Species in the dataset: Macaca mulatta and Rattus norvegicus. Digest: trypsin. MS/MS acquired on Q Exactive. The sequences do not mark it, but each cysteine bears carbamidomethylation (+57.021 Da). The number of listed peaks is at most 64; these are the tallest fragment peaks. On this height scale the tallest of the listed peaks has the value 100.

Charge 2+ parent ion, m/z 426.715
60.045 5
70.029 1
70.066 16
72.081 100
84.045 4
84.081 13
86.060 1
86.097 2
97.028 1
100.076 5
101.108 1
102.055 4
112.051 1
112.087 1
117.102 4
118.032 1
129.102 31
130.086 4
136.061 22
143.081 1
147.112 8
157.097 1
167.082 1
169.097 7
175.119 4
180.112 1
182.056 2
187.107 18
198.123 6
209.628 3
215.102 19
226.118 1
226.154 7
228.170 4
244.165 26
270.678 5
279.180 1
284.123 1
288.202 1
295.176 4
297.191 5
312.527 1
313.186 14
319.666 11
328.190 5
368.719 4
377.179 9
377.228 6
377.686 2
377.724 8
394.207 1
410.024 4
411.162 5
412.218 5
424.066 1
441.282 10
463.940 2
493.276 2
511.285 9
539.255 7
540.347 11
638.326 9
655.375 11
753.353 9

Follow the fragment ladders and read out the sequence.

Converting the precursor at m/z 426.715 (2+) to neutral mass gives 851.415 Da.

y series read C-terminus first; origin at water plus a proton (19.018):
y1 147.112: +128.094 = K
y2 244.165: +97.053 = P
y3 411.162: +166.997 = S(+79.97)
y4 539.255: +128.093 = K
y5 638.326: +99.071 = V
y6 753.353: +115.027 = D
Interval from the last y ion to the full peptide (MH+): 99.07 = V

Answer: the peptide is VDVKS(+79.97)PK, with calculated mass 851.415 Da.

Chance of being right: 0.99
Ions assigned: immonium P = 70.066 | immonium V = 72.081 | immonium K-17 = 84.081 | immonium K = 101.108 | y1-18 = 129.102 | y1-17 = 130.086 | y1 = 147.112 | a2 = 187.107 | b2 = 215.102 | y2-18 = 226.154 | int(VK) = 228.170 | y2 = 244.165 | y5-98^2 = 270.678 | y3-98 = 313.186 | y5^2 = 319.666 | y6-98^2 = 328.190 | y6^2 = 377.179 | p-98^2 = 377.724 | y3 = 411.162 | y4-98 = 441.282 | b5-98 = 511.285 | y4 = 539.255 | y5-98 = 540.347 | y5 = 638.326 | y6-98 = 655.375 | y6 = 753.353